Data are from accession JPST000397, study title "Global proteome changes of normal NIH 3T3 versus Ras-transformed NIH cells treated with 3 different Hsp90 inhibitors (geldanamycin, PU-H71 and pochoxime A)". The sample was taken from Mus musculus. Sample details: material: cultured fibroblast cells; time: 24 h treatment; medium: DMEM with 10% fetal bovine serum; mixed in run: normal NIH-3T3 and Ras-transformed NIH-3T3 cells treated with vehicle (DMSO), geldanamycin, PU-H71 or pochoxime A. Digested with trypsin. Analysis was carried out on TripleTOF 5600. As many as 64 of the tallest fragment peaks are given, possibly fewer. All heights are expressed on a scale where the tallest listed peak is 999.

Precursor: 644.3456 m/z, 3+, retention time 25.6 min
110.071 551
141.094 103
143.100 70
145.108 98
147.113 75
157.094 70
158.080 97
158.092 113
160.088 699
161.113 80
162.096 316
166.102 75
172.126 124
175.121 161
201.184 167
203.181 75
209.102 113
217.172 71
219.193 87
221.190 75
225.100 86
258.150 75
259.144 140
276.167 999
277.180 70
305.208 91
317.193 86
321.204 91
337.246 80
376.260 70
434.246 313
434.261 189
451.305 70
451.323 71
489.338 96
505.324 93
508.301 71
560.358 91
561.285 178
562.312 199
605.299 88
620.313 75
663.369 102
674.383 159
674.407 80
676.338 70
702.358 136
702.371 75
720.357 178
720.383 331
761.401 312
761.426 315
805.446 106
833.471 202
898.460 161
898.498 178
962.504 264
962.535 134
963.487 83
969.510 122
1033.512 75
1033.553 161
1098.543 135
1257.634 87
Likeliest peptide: [+304.2054]-EQTGLEAHSLGLDTR [firm]
Modifications: an iTRAQ 8-plex tag on the N-terminus; Molecular formula: C74[13C]7H135N24[15N]O29; Explained intensity: 48%; Protein: Lanosterol synthase (Lss, Q8BLN5); Residues: 48-62; Species: Mus musculus; Neutral mass: 1930.015 Da
Fragment assignments: 110.071 -> imm H, 158.092 -> y1-NH3, 175.121 -> y1, 209.102 -> int(AH), 225.100 -> int(HS), 259.144 -> y2-NH3, 276.167 -> y2, 434.261 -> b1, 562.312 -> b2, 620.313 -> b9-H2O++, 663.369 -> b3, 674.383 -> y6, 676.338 -> y13-H2O++, 702.371 -> b4-H2O, 720.383 -> b4, 761.426 -> y7, 833.471 -> b5, 898.460 -> y8, 962.504 -> b6, 969.510 -> y9, 1033.553 -> b7, 1098.543 -> y10, 1257.634 -> b9